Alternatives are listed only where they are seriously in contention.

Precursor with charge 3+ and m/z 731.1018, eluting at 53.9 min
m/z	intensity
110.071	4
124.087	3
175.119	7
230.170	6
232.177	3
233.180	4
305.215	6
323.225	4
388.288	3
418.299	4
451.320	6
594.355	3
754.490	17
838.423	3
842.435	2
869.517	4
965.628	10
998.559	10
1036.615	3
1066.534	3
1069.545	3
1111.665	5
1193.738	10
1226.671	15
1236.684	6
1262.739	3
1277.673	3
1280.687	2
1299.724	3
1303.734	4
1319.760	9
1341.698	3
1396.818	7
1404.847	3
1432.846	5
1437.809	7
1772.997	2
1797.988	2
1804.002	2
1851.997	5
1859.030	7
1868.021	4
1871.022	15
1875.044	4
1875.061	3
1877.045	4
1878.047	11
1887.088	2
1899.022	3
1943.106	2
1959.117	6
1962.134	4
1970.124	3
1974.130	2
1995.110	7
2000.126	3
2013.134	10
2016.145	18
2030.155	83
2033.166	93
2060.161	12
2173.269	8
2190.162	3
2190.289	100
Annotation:
ion	m/z
y1	175.119
intact tag	305.215
b1	418.299
y3	754.490
y4	869.517
b3	965.628
y5	998.559
b5	1193.738
y7	1226.671
y8	1341.698
b7	1437.809
Proposed sequence: [+304.2071]-LK[+304.2071]DIDEDFK[+304.2071]R (good, 90%)
PTMs: a TMTpro tag on the N-terminus, a TMTpro tag on K2 and a TMTpro tag on K9
Elemental formula: C80[13C]21H166N18[15N]6O28
Matched intensity: 15%
Bond coverage: 7 of 9
Precursor neutral mass: 2190.284 Da

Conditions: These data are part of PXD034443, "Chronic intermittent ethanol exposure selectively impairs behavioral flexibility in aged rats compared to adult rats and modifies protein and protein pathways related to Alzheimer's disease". Organism of origin: Rattus norvegicus. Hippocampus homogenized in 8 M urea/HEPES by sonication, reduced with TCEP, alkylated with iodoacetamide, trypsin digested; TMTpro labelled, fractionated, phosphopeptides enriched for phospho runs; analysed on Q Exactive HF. Enzyme used for proteolysis: trypsin. MS/MS acquired on Q Exactive HF.